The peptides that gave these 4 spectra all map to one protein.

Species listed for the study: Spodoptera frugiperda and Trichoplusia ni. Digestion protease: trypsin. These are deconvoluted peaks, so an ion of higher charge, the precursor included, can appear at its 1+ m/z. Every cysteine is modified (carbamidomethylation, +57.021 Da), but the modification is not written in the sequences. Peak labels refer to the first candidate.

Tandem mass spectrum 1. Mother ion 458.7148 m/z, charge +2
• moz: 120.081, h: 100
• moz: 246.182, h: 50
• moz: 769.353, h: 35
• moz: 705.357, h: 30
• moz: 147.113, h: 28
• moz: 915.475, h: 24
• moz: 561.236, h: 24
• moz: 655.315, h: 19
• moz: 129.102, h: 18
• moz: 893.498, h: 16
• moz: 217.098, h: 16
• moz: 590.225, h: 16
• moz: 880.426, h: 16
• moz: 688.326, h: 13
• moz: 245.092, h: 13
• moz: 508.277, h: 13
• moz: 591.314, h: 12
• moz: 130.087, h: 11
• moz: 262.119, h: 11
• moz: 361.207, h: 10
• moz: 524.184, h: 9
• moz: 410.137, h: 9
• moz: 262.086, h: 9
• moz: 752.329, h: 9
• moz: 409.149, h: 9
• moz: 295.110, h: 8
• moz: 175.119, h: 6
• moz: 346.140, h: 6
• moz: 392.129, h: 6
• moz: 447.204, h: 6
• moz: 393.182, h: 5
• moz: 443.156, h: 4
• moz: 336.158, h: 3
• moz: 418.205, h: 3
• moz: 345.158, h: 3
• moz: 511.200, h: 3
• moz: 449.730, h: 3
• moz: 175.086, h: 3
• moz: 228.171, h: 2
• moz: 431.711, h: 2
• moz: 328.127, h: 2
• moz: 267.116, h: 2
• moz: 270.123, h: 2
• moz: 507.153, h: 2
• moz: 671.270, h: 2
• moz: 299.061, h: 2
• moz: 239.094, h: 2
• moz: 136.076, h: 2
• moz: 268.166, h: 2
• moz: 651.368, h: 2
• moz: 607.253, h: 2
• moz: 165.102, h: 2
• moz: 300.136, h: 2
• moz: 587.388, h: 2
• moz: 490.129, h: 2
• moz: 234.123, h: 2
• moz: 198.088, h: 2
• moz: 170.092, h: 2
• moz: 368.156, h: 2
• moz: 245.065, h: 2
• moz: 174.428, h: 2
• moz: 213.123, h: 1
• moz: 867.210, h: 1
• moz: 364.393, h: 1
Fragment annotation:
* 120.081 = imm(F)
* 129.102 = y1-18
* 130.087 = y1-17
* 147.113 = y1
* 228.171 = y2-18
* 234.123 = a2
* 245.092 = b2-17
* 246.182 = y2
* 262.086 = int NM[Oxidation]
* 262.119 = b2
* 267.116 = int M[Oxidation]F-28
* 295.110 = int M[Oxidation]F
* 345.158 = b3-64
* 361.207 = y3
* 392.129 = b3-17
* 409.149 = b3
* 410.137 = int M[Oxidation]FD
* 508.277 = y4
* 524.184 = int NM[Oxidation]FD
* 591.314 = y5-64
* 607.253 = b5-64
* 655.315 = y5
* 705.357 = y6-64
* 752.329 = y6-17
* 769.353 = y6
Shortlist:
#1 FNM[Oxidation]FDVK, very strong

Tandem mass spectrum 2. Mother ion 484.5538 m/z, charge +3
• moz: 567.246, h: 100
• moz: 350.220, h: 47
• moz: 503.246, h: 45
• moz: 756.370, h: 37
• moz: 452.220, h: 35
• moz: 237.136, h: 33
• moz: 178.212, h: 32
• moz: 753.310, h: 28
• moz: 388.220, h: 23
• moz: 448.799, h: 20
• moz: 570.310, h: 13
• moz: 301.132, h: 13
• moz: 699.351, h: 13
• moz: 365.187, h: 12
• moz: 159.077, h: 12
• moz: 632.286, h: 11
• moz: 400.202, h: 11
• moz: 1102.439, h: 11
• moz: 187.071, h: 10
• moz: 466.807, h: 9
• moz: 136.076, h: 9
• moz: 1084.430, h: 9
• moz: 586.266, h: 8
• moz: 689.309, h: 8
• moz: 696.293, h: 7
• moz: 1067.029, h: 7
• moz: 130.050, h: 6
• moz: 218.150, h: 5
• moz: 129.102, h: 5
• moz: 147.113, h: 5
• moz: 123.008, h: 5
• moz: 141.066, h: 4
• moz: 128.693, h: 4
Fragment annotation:
* 129.102 = y1-18
* 136.076 = imm(Y)
* 147.113 = y1
* 159.077 = int GE-28
* 187.071 = int GE
* 218.150 = y2
* 237.136 = int VH
* 301.132 = int HY
* 350.220 = b3
* 365.187 = y3
* 388.220 = y4-64
* 400.202 = int VHY
* 452.220 = y4
* 503.246 = y5-64
* 567.246 = y5
* 570.310 = b5
* 689.309 = y7-64
* 696.293 = y6
* 699.351 = b6
* 753.310 = y7
* 756.370 = b7
* 1084.430 = y10-18
* 1102.439 = y10
Shortlist:
#1 IVHYGEGEDSM[Oxidation]AK, very strong

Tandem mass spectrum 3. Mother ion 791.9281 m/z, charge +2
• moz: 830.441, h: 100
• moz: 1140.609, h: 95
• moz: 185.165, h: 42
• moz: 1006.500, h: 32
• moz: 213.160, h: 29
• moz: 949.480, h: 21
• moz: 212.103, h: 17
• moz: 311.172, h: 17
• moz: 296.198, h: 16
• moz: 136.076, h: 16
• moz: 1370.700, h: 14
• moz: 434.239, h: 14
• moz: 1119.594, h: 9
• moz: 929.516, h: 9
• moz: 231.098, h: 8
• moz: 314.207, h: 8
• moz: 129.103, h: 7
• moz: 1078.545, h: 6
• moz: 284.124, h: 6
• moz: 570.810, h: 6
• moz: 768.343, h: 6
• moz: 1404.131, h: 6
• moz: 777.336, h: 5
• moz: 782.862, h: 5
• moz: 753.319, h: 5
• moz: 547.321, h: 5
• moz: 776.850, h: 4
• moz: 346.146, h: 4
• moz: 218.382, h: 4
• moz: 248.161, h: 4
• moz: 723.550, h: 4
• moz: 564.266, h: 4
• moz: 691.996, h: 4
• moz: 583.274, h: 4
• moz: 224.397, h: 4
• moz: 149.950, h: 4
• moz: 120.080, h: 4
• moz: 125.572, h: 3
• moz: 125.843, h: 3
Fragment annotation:
* 129.103 = y1-18
* 185.165 = a2
* 212.103 = int PN
* 213.160 = b2
* 231.098 = int TE
* 248.161 = y2
* 284.124 = int PGE
* 296.198 = b3-18
* 311.172 = int PNV
* 314.207 = b3
* 434.239 = y3
* 547.321 = y4
* 570.810 = y10^2
* 830.441 = y7
* 929.516 = y8
* 1140.609 = y10
* 1370.700 = y12
Shortlist:
#1 VITEPNVPGEIWTK, very strong

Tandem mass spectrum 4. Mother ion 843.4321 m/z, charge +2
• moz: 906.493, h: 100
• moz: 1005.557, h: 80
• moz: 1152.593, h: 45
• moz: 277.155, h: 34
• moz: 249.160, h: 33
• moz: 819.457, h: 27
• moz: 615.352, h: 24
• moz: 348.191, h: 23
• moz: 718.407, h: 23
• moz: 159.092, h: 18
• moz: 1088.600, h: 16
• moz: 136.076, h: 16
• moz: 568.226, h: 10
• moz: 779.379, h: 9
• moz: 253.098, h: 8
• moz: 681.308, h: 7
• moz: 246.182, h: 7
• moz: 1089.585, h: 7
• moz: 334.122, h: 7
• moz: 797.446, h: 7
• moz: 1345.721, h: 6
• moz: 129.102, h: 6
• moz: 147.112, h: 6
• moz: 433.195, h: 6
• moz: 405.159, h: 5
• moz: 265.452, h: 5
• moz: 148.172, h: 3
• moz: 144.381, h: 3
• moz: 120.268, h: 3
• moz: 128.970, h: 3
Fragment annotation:
* 129.102 = y1-18
* 136.076 = imm(Y)
* 147.112 = y1
* 159.092 = imm(W)
* 246.182 = y2
* 249.160 = a2
* 277.155 = b2
* 334.122 = int WM[Oxidation]
* 348.191 = b3
* 405.159 = int AWM[Oxidation]
* 568.226 = int YAWM[Oxidation]
* 681.308 = b5
* 718.407 = y8
* 819.457 = y9
* 906.493 = y10
* 1005.557 = y11
* 1088.600 = y12-64
* 1152.593 = y12
Shortlist:
#1 IYAWM[Oxidation]VSTGGTTGVVK, very strong

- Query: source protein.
  Luciferin 4-monooxygenase-like (LOC113493425, A0A7E5VFZ4, Trichoplusia ni).

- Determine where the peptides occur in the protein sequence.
  FNMFDVK (3-9), IVHYGEGEDSMAK (139-151), IYAWMVSTGGTTGVVK (175-190), VITEPNVPGEIWTK (370-383).

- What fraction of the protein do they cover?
  Sequence coverage is 9% (50 of 534 residues).